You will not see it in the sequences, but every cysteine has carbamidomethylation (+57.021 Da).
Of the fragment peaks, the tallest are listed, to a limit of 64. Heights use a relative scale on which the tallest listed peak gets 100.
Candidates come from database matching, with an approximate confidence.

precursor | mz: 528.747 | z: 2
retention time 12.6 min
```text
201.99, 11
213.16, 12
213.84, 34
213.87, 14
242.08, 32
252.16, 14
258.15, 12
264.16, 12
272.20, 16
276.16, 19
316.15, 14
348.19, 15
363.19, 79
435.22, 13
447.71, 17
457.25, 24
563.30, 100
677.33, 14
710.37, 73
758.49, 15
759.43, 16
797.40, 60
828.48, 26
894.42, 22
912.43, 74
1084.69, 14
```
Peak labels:
276.16	y2
363.19	y3
563.30	y4
710.37	y5
797.40	y6
912.43	y7
258.15	y2-H2O
894.42	y7-H2O
242.08	b3-H2O
348.19	int(FK[Lactyl])
435.22	int(SFK[Lactyl])
Candidate: GSDSFK[Lactyl]SEK (confidence 75%)
Observed mass: 1055.479 Da

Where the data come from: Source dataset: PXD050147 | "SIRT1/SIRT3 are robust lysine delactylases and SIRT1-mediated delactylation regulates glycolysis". The specimen is from Homo sapiens. Sample conditions: strain: HepG2; material: cells; health: hepatoblastoma; genotype: SIRT1 knockout; extract: lysine lactylation peptide enrichment (pan anti-Kla). Cleaved with trypsin. The mass spectrometer used was Q Exactive HF, with HCD as the fragmentation method.